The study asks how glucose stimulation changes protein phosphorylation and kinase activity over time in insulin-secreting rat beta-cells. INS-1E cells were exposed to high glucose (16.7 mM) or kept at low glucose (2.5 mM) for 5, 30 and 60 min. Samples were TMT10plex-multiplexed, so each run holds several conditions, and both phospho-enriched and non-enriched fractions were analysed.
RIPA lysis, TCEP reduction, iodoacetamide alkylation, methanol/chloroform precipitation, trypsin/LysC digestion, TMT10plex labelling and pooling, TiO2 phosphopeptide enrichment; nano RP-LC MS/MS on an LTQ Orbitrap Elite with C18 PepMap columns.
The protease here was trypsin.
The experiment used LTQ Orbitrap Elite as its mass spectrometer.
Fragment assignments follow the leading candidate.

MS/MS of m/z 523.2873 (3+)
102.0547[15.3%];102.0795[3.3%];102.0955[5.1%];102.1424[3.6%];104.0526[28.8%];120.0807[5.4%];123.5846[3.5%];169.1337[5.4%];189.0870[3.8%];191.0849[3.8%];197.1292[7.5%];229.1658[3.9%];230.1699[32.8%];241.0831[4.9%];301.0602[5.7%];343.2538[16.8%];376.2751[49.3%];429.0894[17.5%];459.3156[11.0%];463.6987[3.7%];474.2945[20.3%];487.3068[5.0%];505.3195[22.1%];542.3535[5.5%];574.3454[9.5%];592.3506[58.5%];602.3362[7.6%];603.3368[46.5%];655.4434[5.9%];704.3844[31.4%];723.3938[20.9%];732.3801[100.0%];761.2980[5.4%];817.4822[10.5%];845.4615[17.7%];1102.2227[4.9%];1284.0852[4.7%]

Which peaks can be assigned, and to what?
732.3801 [b4] | 592.3506 [y3] | 376.2751 [y1] | 603.3368 [b3] | 230.1699 [intact tag] | 704.3844 [a4] | 104.0526 [immonium M] | 505.3195 [y2] | 723.3938 [y4] | 474.2945 [b2] | 845.4615 [b5] | 343.2538 [b1] | 102.0547 [immonium E] | 574.3454 [y3-H2O] | 487.3068 [y2-H2O]

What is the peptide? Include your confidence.
[TMT6plex]-LMEEIMSEK[TMT6plex]
P(correct): 99%

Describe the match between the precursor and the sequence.
The calculated m/z is 523.2874, so the error is -0.1 ppm.

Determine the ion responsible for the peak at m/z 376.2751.
The signal at m/z 376.2751 is annotated y1: the last residue (K), charge 1+.